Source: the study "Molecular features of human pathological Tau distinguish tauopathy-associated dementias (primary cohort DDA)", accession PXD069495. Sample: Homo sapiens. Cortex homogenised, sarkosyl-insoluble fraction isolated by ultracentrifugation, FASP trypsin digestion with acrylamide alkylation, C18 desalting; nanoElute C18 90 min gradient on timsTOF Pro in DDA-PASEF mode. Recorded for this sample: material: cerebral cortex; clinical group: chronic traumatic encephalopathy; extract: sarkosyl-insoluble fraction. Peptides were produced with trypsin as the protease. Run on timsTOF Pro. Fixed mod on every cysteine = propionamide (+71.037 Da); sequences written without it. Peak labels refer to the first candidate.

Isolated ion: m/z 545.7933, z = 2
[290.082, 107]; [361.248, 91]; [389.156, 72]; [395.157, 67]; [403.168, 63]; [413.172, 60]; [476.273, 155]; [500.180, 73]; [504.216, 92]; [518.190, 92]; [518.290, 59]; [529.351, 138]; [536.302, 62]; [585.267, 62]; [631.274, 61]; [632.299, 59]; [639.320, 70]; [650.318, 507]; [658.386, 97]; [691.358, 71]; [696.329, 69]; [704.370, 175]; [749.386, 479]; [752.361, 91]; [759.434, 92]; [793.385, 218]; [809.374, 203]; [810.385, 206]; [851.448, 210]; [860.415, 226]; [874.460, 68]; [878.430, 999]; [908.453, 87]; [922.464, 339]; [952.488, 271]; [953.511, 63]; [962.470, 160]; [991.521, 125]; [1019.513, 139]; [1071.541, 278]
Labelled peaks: {"878.430": "y7", "650.318": "y5", "749.386": "y6", "860.415": "y7-18", "476.273": "y4", "991.521": "y8", "290.082": "int(CD)", "504.216": "int(CDLT)", "518.190": "int(EVCD)", "361.248": "y3", "403.168": "int(EVC)"}
Top hit: VIEVCDLTK
Confidence: very strong, 99%
Mods: only the fixed ones; Backbone bonds with an ion: 6 of 8; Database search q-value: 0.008; Source protein: Phagosome assembly factor 1 (PHAF1, Q9BSU1)